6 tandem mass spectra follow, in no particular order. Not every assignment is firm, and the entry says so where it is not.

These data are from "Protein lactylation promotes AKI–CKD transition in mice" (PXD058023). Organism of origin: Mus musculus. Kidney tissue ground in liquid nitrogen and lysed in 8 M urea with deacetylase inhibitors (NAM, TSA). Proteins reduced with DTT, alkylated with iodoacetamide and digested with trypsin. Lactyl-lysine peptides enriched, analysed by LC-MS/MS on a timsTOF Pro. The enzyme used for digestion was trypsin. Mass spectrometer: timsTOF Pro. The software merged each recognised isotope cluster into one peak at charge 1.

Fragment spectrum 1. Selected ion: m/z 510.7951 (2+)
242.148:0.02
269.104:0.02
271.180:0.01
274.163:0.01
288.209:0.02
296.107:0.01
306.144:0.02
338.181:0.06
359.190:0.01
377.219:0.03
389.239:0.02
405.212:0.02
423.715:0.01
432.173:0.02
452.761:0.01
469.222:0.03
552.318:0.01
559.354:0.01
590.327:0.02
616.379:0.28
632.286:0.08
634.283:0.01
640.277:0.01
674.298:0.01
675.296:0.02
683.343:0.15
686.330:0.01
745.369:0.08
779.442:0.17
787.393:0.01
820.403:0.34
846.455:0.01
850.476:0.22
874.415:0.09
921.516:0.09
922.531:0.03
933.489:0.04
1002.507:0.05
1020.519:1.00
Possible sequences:
1. VAAYGGK(hib)LR: 90%
Modified residues: hydroxyisobutyrylation on K7 | Matched intensity: 29% | Cleavages seen: 6 of 8 | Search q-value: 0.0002 | Protein: Basement membrane-specific heparan sulfate proteoglycan core protein (Hspg2, Q05793) | Species: Mus musculus | Observed mass: 1019.576 Da | Order not fixed by the main ion series: G6-L8
Identified fragments: 242.148 is b3 | 271.180 is y2-NH3 | 306.144 is int(AAY) | 377.219 is a4 | 405.212 is b4 | 559.354 is y4 | 616.379 is y5 | 779.442 is y6 | 846.455 is b8 | 850.476 is y7 | 921.516 is y8

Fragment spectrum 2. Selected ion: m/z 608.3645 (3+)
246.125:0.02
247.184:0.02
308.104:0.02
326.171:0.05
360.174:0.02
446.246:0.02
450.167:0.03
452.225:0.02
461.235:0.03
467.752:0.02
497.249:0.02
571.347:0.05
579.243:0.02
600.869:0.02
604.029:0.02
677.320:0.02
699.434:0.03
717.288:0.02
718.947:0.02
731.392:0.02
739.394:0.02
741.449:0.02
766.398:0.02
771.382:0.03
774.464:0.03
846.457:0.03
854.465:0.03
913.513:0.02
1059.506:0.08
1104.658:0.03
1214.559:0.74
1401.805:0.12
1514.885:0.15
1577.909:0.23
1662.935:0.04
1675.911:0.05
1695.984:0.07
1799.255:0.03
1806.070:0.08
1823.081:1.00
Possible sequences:
1. K(hib)FFKFQVLKPLDVK: 20%
2. KFFK(hib)FQVLKPLDVK: 10%
The peaks do not settle the modification site.
Observed mass: 1822.072 Da
Identified fragments, assuming the first: 571.347 is y5 | 699.434 is y6 | 1577.909 is b12 | 1823.081 is parent

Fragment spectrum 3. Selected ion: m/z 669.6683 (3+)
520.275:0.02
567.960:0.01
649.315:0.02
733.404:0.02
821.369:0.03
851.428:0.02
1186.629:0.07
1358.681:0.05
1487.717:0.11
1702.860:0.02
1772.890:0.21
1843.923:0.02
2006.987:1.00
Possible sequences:
1. YAAK(hib)EGDPDQLSKEELK: 40%
Observed mass: 2005.983 Da
Identified fragments: 520.275 is b4 | 649.315 is b5 | 733.404 is y6 | 821.369 is b7 | 851.428 is y14 2+ | 1186.629 is y10 | 1358.681 is y12 | 1487.717 is y13 | 1772.890 is y15 | 1843.923 is y16 | 2006.987 is parent

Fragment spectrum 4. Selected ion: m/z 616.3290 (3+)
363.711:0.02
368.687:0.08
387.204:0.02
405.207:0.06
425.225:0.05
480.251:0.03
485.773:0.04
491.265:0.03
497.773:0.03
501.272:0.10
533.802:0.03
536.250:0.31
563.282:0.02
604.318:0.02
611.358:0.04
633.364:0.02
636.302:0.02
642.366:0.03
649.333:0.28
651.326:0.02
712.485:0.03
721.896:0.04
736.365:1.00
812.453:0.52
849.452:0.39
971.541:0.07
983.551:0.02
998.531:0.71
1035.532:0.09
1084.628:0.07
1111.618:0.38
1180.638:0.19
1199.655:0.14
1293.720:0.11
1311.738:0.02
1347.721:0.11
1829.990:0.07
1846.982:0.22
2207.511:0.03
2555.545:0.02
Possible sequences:
1. KGTDVPK(hib)WISIMTER: 90%
Modified residues: hydroxyisobutyrylation on K7 | Matched intensity: 84% | Cleavages seen: 7 of 14 | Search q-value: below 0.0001 | Protein: Annexin A2 (Anxa2, P07356) | Species: Mus musculus | Observed mass: 1845.965 Da | Order not fixed by the main ion series: K1-V5, P6-K7, T13-R15
Identified fragments: 368.687 is y6 2+ | 387.204 is y3-H2O | 405.207 is y3 | 425.225 is y7 2+ | 501.272 is b5 | 536.250 is y4 | 611.358 is int(PK(hib)WI) | 649.333 is y5 | 721.896 is b12 2+ | 736.365 is y6 | 812.453 is b7 | 849.452 is y7 | 998.531 is b8 | 1035.532 is y8 | 1111.618 is b9 | 1180.638 is b10-H2O | 1293.720 is b11-H2O | 1311.738 is b11 | 1846.982 is parent

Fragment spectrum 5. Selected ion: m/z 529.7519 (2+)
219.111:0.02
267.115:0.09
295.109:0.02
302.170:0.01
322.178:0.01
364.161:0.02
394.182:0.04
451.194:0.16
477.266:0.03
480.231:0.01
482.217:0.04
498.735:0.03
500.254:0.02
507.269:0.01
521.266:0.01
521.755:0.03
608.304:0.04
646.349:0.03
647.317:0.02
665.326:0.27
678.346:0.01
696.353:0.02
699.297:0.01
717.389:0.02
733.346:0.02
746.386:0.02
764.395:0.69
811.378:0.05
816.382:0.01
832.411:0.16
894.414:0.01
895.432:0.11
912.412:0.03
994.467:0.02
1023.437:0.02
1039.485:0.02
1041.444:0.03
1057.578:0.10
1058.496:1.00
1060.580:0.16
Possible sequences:
1. YMVK(hib)SC(cam)GK: 90%
Modified residues: hydroxyisobutyrylation on K4 and carbamidomethylation on C6 | Matched intensity: 73% | Cleavages seen: 5 of 7 | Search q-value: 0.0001 | Observed mass: 1057.489 Da | Order not fixed by the main ion series: C6-K8
Identified fragments: 267.115 is a2 | 295.109 is b2 | 302.170 is int(K(hib)S) | 364.161 is y3 | 394.182 is b3 | 451.194 is y4 | 608.304 is b4 | 647.317 is y5-H2O | 665.326 is y5 | 746.386 is y6-H2O | 764.395 is y6 | 895.432 is y7 | 1058.496 is parent

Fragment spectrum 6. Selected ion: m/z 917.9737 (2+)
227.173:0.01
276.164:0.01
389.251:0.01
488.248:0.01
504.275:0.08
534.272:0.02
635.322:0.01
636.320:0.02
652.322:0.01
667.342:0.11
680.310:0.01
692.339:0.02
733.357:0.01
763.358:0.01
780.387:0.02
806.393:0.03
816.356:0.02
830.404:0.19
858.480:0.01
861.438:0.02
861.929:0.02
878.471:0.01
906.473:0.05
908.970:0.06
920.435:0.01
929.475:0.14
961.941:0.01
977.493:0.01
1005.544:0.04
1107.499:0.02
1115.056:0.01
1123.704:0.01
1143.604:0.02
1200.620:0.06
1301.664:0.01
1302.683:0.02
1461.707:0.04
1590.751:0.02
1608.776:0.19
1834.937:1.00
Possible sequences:
1. LLFC(cam)TGK(hib)VYYDLTR: 90%
Modified residues: carbamidomethylation on C4 and hydroxyisobutyrylation on K7 | Matched intensity: 89% | Cleavages seen: 12 of 13 | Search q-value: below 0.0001 | Protein: 2-oxoglutarate dehydrogenase complex component E1 (Ogdh, Q60597) | Species: Mus musculus | Observed mass: 1833.933 Da | Order not fixed by the main ion series: T13-R14
Identified fragments: 227.173 is b2 | 276.164 is y2 | 389.251 is y3 | 504.275 is y4 | 534.272 is b4 | 635.322 is b5 | 667.342 is y5 | 692.339 is b6 | 780.387 is b12 2+ | 830.404 is y6 | 861.438 is y13 2+ | 906.473 is b7 | 908.970 is parent-H2O 2+ | 929.475 is y7 | 1005.544 is b8 | 1143.604 is y8 | 1200.620 is y9 | 1301.664 is y10 | 1461.707 is y11 | 1590.751 is y12-H2O | 1608.776 is y12 | 1834.937 is parent